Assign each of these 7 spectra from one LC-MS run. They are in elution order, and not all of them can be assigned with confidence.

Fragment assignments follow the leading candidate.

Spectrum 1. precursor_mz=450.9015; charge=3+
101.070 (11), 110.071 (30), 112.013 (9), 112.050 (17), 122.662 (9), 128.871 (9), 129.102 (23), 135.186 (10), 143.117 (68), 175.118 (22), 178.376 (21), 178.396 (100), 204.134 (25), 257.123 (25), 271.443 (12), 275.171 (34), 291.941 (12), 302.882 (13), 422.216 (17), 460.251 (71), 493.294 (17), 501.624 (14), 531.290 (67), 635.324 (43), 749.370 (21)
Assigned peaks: y2 +GK (204.13), y3 +A (275.17), y5 +GQ (460.25), y6 +A (531.29), b4 (422.22), b6 +VN (635.32), b7 +N (749.37), y1-H2O (129.10), a1 (143.12), internal NAA (257.12), immonium Q (101.07), immonium H (110.07)
Peptide: (cam)-LGHGVNNAAGQAGK
Assignment confidence: low
Next best: LGH(cam)GVNNAAGQAGK - very low
Localization is not certain.

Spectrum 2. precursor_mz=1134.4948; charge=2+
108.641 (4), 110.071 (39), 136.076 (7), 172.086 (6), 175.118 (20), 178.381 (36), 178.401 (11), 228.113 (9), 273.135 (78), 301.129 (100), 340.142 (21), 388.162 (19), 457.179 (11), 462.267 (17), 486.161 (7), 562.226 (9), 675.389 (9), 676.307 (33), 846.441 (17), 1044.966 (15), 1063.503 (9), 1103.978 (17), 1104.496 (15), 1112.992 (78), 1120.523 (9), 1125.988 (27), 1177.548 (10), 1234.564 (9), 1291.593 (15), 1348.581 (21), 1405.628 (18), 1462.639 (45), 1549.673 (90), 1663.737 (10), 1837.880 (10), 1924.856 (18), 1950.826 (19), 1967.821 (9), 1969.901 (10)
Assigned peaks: y1 +R (175.12), y4 +SSL (462.27), y7 +GGV (675.39), y10 +GGG (846.44), y12 +GC(cam) (1063.50), y13 +G (1120.52), y14 +G (1177.55), y15 +G (1234.56), y16 +G (1291.59), y17 +G (1348.58), y18 +G (1405.63), y19 +G (1462.64), y20 +S (1549.67), b2 +HY (301.13), b3 +S (388.16), b5 +SS (562.23), b4-H2O (457.18), a2 (273.14), immonium H (110.07), immonium Y (136.08)
Peptide: HYSSSRSGGGGGGGGC(cam)GGGGGVSSLR isolated at M+1
Assignment confidence: high

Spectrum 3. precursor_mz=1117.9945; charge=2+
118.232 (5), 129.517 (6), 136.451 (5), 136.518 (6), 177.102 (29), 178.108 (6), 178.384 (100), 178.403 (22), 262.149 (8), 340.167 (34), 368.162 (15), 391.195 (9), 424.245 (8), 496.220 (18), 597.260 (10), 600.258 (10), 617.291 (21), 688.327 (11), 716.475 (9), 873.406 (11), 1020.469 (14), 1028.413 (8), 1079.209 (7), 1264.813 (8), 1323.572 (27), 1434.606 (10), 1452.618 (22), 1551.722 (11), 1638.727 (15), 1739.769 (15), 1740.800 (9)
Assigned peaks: y2 +SR (262.15), y3 +E (391.20), y5 +PE (617.29), y6 +A (688.33), y8 +AN (873.41), y9 +F (1020.47), y12 +STD (1323.57), y13 +E (1452.62), y14 +V (1551.72), y15 +S (1638.73), y16 +T (1739.77), b2 +(cam)-FY (368.16), b3 +Q (496.22), b4 +T (597.26), y5-NH3 (600.26), y13-H2O (1434.61), a1 (177.10), a2 (340.17)
Peptide: (cam)-FYQTSVESTDFANAPEESR
Assignment confidence: moderate

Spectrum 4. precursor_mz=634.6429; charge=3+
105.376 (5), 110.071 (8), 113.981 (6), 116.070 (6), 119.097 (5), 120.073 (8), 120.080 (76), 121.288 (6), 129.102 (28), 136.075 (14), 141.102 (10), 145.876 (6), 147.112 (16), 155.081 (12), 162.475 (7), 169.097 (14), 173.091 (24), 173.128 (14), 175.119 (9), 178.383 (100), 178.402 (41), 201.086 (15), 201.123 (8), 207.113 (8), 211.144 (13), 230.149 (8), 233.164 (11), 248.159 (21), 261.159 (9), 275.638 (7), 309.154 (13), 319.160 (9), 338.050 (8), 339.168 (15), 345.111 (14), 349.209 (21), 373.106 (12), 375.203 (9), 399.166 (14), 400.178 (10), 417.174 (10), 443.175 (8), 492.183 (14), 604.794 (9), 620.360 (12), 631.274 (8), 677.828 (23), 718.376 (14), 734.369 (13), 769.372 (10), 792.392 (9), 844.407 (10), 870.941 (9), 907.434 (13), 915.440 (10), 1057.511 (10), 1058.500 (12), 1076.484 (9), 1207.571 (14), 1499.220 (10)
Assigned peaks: y1 +K (147.11), y2 +T (248.16), y3 +T (349.21), y6 +GTI (620.36), y9 +DGD (907.43), y11 +D(cam)K (1207.57), y12++ +F (677.83), y13++ +L (734.37), b2 +EA (201.09), y1-H2O (129.10), y2-H2O (230.15), y2-NH3++ (116.07), y14-NH3++ (769.37), b4-H2O (417.17), a2 (173.09), immonium F (120.08)
Peptide: EAFSLFD(cam)KDGDGTITTK
Assignment confidence: low
Next best: EAFSLFDK(cam)DGDGTITTK - very low
Localization is not certain.

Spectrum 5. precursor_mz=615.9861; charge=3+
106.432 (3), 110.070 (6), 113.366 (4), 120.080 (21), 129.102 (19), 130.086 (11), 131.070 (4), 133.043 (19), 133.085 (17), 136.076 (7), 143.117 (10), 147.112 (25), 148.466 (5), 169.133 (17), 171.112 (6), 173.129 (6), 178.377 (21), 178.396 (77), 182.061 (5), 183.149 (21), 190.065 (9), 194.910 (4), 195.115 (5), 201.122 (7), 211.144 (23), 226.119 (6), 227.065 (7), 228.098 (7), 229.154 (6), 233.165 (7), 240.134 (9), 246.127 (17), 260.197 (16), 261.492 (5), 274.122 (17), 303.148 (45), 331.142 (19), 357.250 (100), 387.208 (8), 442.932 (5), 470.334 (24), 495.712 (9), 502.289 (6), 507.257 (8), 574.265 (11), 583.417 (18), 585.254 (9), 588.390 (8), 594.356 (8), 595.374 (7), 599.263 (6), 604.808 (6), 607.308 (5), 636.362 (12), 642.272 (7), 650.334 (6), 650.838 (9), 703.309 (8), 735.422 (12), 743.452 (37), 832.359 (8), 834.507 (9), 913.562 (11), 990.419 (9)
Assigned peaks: y1 +K (147.11), y2 +L (260.20), y3 +P (357.25), y4 +L (470.33), y5 +L (583.42), y6 +C(cam) (743.45), y8 +GL (913.56), b2 +(cam)-C(cam)I (331.14), b4 +KD (574.27), b5 +E (703.31), b6 +E (832.36), b8 +TG (990.42), b8++ (495.71), y1-H2O (129.10), y1-NH3 (130.09), a1 (190.07), a2 (303.15), internal GL-CO (143.12), internal GL (171.11), internal LP-CO (183.15), internal LP (211.14), internal LC(cam)-CO (246.13), internal LC(cam) (274.12), internal LC(cam)L (387.21), immonium C(cam) (133.04)
Peptide: (cam)-C(cam)IKDEETGLC(cam)LLPLK
Assignment confidence: low
Next best: C(cam)IKD(cam)EETGLC(cam)LLPLK - very low; C(cam)IK(cam)DEETGLC(cam)LLPLK - very low
Localization is not certain.

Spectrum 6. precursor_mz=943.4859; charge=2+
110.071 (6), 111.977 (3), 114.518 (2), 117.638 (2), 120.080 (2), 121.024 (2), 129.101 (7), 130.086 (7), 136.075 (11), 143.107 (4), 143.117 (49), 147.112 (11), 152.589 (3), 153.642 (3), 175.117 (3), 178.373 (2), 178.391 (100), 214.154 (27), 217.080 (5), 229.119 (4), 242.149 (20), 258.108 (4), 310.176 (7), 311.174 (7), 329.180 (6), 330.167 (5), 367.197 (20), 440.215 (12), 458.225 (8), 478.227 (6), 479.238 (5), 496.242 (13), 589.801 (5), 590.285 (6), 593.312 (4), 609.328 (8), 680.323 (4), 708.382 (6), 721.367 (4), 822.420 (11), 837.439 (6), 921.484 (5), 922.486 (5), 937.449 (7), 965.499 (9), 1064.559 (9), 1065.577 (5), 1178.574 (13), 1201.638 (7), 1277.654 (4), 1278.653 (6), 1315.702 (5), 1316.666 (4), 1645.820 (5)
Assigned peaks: y1 +K (147.11), y2 +Y (310.18), y3 +G (367.20), y4 +E (496.24), y5 +L (609.33), y6 +V (708.38), y7 +E (837.44), y8 +Q (965.50), y9 +V (1064.56), y10 +H (1201.64), b2 +(cam)-LA (242.15), b3 +S (329.18), b4 +E (458.23), b7 +LNH (822.42), b8 +V (921.48), b10 +QE (1178.57), b10++ (589.80), b11 +V (1277.65), y1-H2O (129.10), y1-NH3 (130.09), y4-H2O (478.23), b3-H2O (311.17), b4-H2O (440.22), a1 (143.12), a2 (214.15), internal EV (229.12), internal QE (258.11), internal SEL (330.17), internal NHVQ (479.24), immonium H (110.07), immonium Y (136.08), b8 isotope (922.49), b11 isotope (1278.65)
Peptide: (cam)-LASELNHVQEVLEGYK
Assignment confidence: moderate

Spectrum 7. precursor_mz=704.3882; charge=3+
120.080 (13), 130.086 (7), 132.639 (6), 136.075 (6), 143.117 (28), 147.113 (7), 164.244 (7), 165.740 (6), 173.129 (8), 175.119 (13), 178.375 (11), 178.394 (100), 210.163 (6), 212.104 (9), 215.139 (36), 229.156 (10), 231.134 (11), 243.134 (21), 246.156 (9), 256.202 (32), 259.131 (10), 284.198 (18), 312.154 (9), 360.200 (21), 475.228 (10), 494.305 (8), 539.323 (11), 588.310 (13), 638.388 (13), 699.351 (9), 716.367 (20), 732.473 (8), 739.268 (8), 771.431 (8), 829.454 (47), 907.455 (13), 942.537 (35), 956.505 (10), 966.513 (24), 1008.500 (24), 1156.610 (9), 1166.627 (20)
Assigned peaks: y1 +R (175.12), y2 +A (246.16), y3 +N (360.20), y4 +D (475.23), y5 +I (588.31), y6 +Q (716.37), y7 +L (829.45), y8 +L (942.54), b2 +(cam)-IL (284.20), b7 (771.43), b9 +NA (956.51), y6-NH3 (699.35), b5-H2O (539.32), b6-H2O (638.39), a1 (143.12), a2 (256.20), internal LT (215.14)
Peptide: (cam)-ILTATVDNANVLLQIDNAR
Assignment confidence: moderate

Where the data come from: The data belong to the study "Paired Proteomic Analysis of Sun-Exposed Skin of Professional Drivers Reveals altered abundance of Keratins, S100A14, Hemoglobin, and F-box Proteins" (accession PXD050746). Taxon: Homo sapiens. Paired proteomic study of facial skin from professional drivers, whose one side of the face receives more sun through the vehicle window than the other. Each participant gave one sample from each side of the face; this dataset is the validation cohort of seven bus drivers, compared to an earlier cohort measured on another instrument. Recorded for this sample: material: facial skin (microdermabrasion sample). The protease here was trypsin. Acquired on Orbitrap Fusion Lumos with HCD.